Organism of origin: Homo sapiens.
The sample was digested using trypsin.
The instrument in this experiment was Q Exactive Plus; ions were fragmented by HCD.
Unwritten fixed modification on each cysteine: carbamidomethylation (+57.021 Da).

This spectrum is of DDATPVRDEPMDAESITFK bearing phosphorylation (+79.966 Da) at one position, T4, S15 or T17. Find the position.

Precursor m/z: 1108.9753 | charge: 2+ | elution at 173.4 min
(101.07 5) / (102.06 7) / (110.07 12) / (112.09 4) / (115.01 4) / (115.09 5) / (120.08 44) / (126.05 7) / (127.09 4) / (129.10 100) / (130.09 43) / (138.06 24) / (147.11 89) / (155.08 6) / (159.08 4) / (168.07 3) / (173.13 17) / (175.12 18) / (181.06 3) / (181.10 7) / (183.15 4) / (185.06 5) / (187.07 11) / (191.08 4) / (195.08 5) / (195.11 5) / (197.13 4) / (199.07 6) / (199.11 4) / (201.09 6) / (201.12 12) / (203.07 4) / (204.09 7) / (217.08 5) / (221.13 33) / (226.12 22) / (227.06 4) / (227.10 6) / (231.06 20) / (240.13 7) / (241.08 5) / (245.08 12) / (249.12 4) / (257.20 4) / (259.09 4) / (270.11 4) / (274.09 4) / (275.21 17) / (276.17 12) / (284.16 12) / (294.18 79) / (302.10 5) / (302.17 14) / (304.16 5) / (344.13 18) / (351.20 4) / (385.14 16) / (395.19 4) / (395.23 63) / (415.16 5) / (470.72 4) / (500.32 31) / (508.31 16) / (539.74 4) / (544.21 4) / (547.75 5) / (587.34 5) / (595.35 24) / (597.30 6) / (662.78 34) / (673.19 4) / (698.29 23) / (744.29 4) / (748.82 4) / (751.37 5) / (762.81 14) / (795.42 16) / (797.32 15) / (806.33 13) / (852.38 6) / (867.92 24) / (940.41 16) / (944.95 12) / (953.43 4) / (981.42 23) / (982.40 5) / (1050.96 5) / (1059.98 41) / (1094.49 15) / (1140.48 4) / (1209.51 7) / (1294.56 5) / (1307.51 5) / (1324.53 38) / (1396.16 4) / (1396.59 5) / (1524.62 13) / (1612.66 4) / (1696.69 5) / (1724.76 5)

The modification is placed on T4, which gives DDAT(+79.97)PVRDEPMDAESITFK. The modification must be on T4, not on S15, to fit y5 at 595.35, y7 at 795.42 and y15²⁺ at 867.92. The ions y3 at 395.23, y5 at 595.35 and y15²⁺ at 867.92 fit T4 and not T17.

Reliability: confident
Interpreted peaks: 147.11 -> y1 +K; 294.18 -> y2 +F; 395.23 -> y3 +T; 508.31 -> y4 +I; 595.35 -> y5 +S; 795.42 -> y7 +AE; 867.92 -> y15²⁺; 231.06 -> b2 +DD; 302.10 -> b3 +A; 129.10 -> y1-H2O; 130.09 -> y1-NH3; 276.17 -> y2-H2O; 944.95 -> y17-H3PO4²⁺; 385.14 -> b4-H3PO4; 852.38 -> b8-H3PO4; 981.42 -> b9-H3PO4; 539.74 -> b10-H3PO4²⁺; 1209.51 -> b11-H3PO4; 662.78 -> b12-H3PO4²⁺; 698.29 -> b13-H3PO4²⁺; 1524.62 -> b14-H3PO4; 762.81 -> b14-H3PO4²⁺; 806.33 -> b15-H3PO4²⁺; 203.07 -> a2; 1059.98 -> precursor-H3PO4²⁺; 159.08 -> internal-DA-CO; 173.13 -> internal-SI-CO; 187.07 -> internal-DA; 197.13 -> internal-PV; 199.07 -> internal-ES-H2O; 199.11 -> internal-EP-CO; 201.09 -> internal-AE; 201.12 -> internal-SI; 217.08 -> internal-ES; 227.06 -> internal-DE-H2O; 227.10 -> internal-EP; 245.08 -> internal-DE; 284.16 -> internal-SIT-H2O; 302.17 -> internal-SIT; 344.13 -> internal-PMD; 415.16 -> internal-PMDA; 597.30 -> internal-PVRDE; 102.06 -> E immonium; 112.09 -> R-NH3 immonium; 120.08 -> F immonium